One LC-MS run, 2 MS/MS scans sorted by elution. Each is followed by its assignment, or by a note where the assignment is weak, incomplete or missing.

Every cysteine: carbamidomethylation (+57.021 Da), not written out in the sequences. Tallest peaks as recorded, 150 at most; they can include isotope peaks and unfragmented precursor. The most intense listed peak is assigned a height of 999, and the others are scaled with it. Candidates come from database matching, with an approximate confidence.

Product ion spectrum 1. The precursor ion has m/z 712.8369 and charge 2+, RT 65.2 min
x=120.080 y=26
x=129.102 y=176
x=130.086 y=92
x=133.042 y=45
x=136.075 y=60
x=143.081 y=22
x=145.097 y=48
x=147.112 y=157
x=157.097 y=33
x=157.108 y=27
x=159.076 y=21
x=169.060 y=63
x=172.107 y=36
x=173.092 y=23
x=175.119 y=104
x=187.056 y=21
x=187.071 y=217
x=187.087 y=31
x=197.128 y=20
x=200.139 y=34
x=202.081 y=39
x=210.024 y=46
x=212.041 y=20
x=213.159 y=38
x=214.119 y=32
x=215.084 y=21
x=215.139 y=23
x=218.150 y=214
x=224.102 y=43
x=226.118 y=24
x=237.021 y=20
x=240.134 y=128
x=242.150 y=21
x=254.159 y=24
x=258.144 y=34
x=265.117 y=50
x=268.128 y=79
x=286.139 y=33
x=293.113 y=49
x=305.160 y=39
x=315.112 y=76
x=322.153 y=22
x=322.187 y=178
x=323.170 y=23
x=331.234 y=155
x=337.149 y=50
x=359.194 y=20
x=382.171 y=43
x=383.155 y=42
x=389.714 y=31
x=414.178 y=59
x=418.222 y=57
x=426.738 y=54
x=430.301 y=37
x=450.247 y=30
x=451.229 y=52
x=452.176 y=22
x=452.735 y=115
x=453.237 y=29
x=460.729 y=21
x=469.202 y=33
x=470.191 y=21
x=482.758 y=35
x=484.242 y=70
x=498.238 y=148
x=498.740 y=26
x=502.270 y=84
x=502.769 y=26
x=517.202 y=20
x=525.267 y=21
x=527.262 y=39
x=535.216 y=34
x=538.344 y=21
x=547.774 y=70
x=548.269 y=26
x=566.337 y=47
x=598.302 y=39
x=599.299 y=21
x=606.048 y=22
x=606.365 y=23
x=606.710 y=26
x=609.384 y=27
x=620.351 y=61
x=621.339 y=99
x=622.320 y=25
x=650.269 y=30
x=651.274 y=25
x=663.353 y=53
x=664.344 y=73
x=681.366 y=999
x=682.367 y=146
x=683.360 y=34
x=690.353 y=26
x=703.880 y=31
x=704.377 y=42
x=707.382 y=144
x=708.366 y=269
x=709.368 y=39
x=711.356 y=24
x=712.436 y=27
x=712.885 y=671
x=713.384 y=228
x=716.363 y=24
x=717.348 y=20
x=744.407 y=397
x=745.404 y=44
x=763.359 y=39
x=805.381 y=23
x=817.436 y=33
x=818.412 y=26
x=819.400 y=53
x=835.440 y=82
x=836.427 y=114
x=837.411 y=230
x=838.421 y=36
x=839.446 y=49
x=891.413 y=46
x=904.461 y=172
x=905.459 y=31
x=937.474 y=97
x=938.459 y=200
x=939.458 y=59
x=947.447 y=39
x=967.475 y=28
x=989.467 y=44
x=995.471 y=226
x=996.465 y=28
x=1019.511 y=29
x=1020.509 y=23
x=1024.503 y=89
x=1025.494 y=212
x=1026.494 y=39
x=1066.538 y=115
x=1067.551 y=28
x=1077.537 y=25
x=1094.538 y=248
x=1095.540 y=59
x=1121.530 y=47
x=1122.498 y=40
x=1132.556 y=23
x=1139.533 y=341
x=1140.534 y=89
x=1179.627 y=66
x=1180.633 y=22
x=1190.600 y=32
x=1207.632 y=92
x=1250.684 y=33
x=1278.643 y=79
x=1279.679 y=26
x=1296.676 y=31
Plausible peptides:
- EGVNSTESGLQ[+0.9840]FR: fairly confident, 95%
Measured neutral mass: 1423.659 Da; Order taken from the database: E1-G2, G9-L10
Fragment matches:
1139.53: y10
708.37: y6
837.41: y7
187.07: b2
1025.49: y9
938.46: y8
322.19: y2
175.12: y1
621.34: y5
1140.53: y10 13C
268.13: b3-H2O
169.06: b2-H2O
939.46: y8 13C
819.40: y7-H2O
451.23: y3
1121.53: y10-H2O
382.17: b4-H2O
383.16: b4-NH3
1122.50: y10-NH3
1026.49: y9 13C
709.37: y6 13C
305.16: y2-NH3
838.42: y7 13C
258.14: a3
469.20: b5-H2O
286.14: b3
157.11: y1-H2O
120.08: Imm-F
690.35: y6-H2O
460.73: y8-H2O^2+
159.08: a2
470.19: b5-NH3

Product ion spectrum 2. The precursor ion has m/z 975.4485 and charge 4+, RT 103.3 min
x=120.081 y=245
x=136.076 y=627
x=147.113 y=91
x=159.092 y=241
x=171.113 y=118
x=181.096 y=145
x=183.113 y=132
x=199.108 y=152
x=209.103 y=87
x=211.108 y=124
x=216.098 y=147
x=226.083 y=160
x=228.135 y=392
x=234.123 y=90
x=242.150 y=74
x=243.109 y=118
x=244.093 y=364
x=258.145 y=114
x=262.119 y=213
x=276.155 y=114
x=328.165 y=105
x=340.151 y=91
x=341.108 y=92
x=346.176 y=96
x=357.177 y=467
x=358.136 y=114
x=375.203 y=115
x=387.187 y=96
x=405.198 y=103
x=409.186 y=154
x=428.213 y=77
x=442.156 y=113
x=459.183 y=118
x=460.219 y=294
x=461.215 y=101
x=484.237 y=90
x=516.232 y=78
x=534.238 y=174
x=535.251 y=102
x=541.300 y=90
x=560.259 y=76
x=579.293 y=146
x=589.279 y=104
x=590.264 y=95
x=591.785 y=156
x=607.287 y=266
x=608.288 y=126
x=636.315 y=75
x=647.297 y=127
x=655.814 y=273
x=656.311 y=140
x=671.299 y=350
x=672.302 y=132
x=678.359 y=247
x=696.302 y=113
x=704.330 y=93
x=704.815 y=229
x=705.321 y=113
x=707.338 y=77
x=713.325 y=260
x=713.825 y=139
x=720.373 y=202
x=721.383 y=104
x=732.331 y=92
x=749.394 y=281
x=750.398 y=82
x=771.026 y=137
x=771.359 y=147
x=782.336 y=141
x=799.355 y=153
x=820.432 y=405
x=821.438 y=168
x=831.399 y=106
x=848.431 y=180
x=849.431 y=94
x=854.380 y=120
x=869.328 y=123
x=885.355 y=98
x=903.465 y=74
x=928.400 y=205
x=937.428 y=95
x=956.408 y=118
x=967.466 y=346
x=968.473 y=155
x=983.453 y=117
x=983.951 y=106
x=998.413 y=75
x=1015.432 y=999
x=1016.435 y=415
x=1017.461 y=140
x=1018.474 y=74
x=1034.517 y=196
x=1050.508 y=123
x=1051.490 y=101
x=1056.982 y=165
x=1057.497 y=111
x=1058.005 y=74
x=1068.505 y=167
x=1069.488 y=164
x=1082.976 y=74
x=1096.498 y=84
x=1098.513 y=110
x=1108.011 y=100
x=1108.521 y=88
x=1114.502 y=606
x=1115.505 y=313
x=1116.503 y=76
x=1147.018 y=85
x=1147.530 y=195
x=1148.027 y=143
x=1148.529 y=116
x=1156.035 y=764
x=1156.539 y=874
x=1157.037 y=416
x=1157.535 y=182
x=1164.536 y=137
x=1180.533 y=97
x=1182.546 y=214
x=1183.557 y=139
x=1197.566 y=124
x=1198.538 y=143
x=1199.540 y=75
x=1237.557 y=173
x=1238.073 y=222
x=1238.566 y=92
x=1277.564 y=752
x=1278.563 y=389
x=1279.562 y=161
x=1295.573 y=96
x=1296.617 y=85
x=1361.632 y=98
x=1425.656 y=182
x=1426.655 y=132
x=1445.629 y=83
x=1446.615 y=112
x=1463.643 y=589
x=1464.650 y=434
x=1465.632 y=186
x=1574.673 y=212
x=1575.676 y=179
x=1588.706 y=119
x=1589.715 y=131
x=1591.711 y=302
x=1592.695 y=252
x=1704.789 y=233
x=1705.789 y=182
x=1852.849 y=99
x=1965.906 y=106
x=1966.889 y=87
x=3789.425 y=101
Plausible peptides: no peptide assigned
Measured neutral mass: 3897.765 Da

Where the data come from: Cleavage enzyme: trypsin. Instrument used: Q Exactive. Fragmentation used: HCD.